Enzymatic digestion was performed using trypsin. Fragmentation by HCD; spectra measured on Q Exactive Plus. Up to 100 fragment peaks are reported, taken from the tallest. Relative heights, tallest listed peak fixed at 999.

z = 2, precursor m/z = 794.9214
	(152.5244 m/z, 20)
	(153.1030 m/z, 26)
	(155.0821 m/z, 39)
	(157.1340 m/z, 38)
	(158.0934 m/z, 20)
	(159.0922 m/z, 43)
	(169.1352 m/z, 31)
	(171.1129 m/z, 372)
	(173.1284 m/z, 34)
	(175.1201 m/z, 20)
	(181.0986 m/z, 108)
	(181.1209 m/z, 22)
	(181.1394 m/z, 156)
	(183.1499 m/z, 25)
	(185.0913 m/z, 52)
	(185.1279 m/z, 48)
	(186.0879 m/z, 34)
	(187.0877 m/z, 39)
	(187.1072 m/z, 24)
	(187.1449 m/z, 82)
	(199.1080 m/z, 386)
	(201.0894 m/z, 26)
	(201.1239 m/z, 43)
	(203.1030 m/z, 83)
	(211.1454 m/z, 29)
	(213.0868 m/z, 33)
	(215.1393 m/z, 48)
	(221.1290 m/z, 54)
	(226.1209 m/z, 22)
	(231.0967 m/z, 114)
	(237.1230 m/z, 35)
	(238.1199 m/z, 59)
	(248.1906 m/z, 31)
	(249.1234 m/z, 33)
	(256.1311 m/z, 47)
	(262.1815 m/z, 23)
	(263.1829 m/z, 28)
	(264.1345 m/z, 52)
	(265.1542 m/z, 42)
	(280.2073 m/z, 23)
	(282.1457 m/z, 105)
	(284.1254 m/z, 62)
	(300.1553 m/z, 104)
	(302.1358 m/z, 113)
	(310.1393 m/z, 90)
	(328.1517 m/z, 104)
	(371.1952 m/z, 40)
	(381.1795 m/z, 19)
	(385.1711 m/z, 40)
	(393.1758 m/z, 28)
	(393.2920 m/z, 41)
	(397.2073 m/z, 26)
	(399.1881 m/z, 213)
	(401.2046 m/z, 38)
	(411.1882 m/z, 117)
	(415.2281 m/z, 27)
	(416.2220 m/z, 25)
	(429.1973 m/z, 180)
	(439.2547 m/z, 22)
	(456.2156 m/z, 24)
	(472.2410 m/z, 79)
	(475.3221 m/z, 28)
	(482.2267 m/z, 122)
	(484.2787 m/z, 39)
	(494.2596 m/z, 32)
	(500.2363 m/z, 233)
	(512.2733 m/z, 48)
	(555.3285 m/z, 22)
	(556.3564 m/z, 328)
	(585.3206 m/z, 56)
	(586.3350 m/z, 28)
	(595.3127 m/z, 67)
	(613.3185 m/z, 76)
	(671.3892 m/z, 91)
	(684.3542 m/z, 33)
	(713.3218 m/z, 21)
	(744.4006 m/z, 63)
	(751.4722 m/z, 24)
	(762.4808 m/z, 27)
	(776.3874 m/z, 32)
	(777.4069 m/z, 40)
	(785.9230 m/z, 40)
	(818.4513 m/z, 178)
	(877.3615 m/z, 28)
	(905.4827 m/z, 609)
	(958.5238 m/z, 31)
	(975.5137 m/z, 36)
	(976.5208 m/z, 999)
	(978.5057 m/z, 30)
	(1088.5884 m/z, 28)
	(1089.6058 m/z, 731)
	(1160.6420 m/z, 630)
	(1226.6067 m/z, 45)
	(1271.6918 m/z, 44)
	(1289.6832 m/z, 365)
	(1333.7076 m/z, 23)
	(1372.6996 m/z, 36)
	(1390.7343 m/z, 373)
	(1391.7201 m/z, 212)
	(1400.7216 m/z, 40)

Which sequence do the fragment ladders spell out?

Neutral mass 1587.828 Da (precursor m/z 794.9214, 2+).

Reading the y ions from the C-terminus, with water plus a proton (19.018) as the start:
y1 181.1394: +162.1216 = R(+6.02)
y2 280.2073: +99.0679 = V
y3 393.2920: +113.0847 = L/I
y4 556.3564: +163.0644 = Y
y5 671.3892: +115.0328 = D
y6 818.4513: +147.0621 = F
y7 905.4827: +87.0314 = S
y8 976.5208: +71.0381 = A
y9 1089.6058: +113.0850 = L/I
y10 1160.6420: +71.0362 = A
y11 1289.6832: +129.0412 = E
y12 1390.7343: +101.0511 = T
The gap from the last y ion to the whole peptide (MH+) is 198.10, which corresponds to possibly P + T

b ladder as read from the N-terminus, with a proton (1.007) as the base:
b2 199.1080: +198.1007 = possibly P + T
b3 300.1553: +101.0473 = T
b4 429.1973: +129.0420 = E
b5 500.2363: +71.0390 = A
b6 613.3185: +113.0822 = L/I
b7 684.3542: +71.0357 = A

From these steps alone: <198.1007>TEALASFDYLVR(+6). Mass does not tell L from I, so L stands for either.

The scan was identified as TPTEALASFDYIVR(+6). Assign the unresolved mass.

Gap 198.1007 -> TP (198.100)
Peptide mass: 1587.824 Da (calculated).

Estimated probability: 0.99
Assigned peaks: AL-CO internal = 157.1340, a(2) = 171.1129, b(2)-H2O = 181.0986, y(1) = 181.1394, AL internal = 185.1279, b(2) = 199.1080, EA internal = 201.0894, TE-CO internal = 203.1030, TE-H2O internal = 213.0868, TE internal = 231.0967, y(2)-NH3 = 263.1829, y(2) = 280.2073, b(3)-H2O = 282.1457, TEA-H2O internal = 284.1254, b(3) = 300.1553, TEA internal = 302.1358, PTE-H2O internal = 310.1393, PTE internal = 328.1517, y(3) = 393.2920, PTEA internal = 399.1881, a(4) = 401.2046, b(4)-H2O = 411.1882, b(4) = 429.1973, a(5) = 472.2410, b(5)-H2O = 482.2267, b(5) = 500.2363, PTEAL internal = 512.2733, y(4) = 556.3564, a(6) = 585.3206, b(6)-H2O = 595.3127, b(6) = 613.3185, y(5) = 671.3892, b(7) = 684.3542, y(13)++ = 744.4006, y(6) = 818.4513, y(7) = 905.4827, y(8) = 976.5208, y(9) = 1089.6058, y(10) = 1160.6420, y(11) = 1289.6832, y(12) = 1390.7343